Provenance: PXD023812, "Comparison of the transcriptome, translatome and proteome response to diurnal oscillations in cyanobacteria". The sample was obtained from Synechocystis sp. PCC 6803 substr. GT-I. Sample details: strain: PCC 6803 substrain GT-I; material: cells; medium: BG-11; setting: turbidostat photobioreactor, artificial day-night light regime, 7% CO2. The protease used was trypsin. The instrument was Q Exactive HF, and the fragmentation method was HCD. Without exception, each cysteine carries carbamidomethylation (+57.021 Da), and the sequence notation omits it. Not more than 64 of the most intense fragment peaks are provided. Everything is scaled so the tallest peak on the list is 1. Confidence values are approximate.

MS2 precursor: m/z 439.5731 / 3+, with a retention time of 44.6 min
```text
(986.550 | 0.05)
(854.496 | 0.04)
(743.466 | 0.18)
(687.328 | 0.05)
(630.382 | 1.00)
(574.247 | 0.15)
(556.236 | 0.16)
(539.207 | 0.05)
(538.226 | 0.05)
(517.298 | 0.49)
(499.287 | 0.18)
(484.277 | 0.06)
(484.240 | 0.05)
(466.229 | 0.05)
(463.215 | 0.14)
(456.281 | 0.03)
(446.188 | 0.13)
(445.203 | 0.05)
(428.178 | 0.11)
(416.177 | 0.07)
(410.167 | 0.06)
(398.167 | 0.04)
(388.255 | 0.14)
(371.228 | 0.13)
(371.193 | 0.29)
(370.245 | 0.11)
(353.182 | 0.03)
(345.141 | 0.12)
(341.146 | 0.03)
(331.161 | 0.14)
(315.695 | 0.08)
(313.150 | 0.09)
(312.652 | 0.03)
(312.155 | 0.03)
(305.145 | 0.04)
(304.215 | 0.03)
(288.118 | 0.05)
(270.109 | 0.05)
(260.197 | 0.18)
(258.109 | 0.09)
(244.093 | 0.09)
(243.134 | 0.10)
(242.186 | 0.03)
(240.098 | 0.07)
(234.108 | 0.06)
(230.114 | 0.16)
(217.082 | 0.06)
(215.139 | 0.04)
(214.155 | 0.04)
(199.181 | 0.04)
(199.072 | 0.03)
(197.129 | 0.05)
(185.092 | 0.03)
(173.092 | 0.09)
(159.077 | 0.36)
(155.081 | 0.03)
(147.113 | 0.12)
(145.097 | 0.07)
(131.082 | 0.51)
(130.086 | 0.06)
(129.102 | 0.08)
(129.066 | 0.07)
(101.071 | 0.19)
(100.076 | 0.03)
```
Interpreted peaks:
ion	m/z
immonium Q	101.071
y1-H2O	129.102
y1-NH3	130.086
a2	131.082
internal AT-CO	145.097
y1	147.113
internal AT-H2O	155.081
b2	159.077
internal AT	173.092
internal TD-H2O	199.072
internal LE-CO	215.139
internal TD	217.082
b3	230.114
internal EQ-H2O	240.098
y2-H2O	242.186
internal LE	243.134
internal DQ	244.093
internal EQ	258.109
y2	260.197
internal ATD-H2O	270.109
internal ATD	288.118
b4-H2O	313.150
y5^2	315.695
b4	331.161
internal TDQ	345.141
internal LEQ-H2O	353.182
y3-H2O	370.245
internal LEQ	371.193
y3-NH3	371.228
y3	388.255
internal ATDQ	416.177
b5-H2O	428.178
b5	446.188
internal QILE	484.277
y4-H2O	499.287
y4	517.298
b6-H2O	556.236
b6	574.247
y5	630.382
b7	687.328
y6	743.466
y7-NH3	854.496
y8	986.550
Peptide: SAATDQILEQLK (very strong)
Modified residues: none; Elemental formula: C56H97N15O21; Calculated monoisotopic mass: 1315.6983 Da; Precursor error: -0.7 ppm; Explained intensity: 86%; Backbone bonds with an ion: 10 of 11; Observed mass: 1315.697 Da; Order not fixed by the main ion series: S1-A2